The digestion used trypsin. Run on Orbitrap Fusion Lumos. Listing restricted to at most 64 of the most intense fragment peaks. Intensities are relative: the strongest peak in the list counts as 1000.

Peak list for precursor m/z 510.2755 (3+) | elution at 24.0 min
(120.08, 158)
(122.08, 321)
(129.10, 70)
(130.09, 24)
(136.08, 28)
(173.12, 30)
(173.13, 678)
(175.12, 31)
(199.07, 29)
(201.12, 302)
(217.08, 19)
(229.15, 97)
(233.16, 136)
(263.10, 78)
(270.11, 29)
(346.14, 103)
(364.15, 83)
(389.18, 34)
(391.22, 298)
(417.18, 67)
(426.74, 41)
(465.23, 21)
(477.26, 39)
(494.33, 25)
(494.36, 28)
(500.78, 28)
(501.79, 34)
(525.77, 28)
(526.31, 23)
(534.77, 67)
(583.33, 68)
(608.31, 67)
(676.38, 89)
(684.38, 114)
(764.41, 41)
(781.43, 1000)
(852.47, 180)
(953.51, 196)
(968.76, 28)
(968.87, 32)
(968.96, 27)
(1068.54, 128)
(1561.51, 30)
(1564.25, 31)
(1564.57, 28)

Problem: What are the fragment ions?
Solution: 175.12 y1, 526.31 y4, 583.33 y5, 684.38 y6, 781.43 y7, 391.22 y7^2, 852.47 y8, 426.74 y8^2, 953.51 y9, 477.26 y9^2, 1068.54 y10, 534.77 y10^2, 608.31 y11^2, 201.12 b2, 764.41 y7-NH3, 525.77 y10-H2O^2, 173.13 a2, 199.07 int. DT-H2O, 217.08 int. DT, 263.10 int. FD, 346.14 int. FDT-H2O, 364.15 int. FDT, 120.08 imm F

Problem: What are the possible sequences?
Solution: TVIFDTAPTGHTLR
Confidence: 0.99

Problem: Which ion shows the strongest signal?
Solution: The ion y7 gives the peak at m/z 781.43; it corresponds to the last 7 residues (PTGHTLR), charge 1+.